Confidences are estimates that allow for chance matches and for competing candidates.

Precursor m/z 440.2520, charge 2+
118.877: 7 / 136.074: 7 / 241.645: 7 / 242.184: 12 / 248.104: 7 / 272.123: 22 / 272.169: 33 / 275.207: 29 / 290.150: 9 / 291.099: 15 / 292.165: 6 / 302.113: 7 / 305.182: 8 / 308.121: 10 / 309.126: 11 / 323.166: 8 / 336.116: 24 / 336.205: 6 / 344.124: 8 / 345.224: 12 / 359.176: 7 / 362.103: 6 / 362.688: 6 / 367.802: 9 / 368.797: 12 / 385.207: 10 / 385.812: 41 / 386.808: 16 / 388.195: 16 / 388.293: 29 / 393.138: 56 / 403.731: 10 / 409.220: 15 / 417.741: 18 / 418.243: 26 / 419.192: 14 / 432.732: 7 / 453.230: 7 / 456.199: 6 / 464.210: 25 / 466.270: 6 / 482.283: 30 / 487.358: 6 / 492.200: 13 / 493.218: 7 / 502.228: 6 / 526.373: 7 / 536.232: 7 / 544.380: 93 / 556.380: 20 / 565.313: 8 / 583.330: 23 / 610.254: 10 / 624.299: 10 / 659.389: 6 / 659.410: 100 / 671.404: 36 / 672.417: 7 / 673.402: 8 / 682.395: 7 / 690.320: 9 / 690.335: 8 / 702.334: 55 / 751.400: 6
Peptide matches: {"(+57.02)-YDGVIKK": 0.90}
PTMs: carbamidomethylation on the N-terminus | Molecular formula: C40H66N10O12 | Mass error: +3.7 ppm | Backbone bonds with an ion: 5 of 6 | Observed mass: 878.489 Da
Marked peaks:
m/z 659.410: y6
m/z 544.380: y5
m/z 393.138: b3
m/z 388.293: y3
m/z 275.207: y2
m/z 464.210: a4
m/z 336.116: b2
m/z 272.123: internal DGV
m/z 492.200: b4
m/z 308.121: a2
m/z 385.207: internal DGVI
m/z 136.074: imm(Y)
m/z 487.358: y4

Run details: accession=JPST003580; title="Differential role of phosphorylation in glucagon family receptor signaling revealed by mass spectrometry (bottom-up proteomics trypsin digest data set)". In terms of species, the sample is from Homo sapiens. Conditions of this sample: strain: FreeStyle 293-F; material: cells; treatment: biotinylated GCGR antagonist; dose: 1 µM; time: 10 min. The digesting enzyme was trypsin.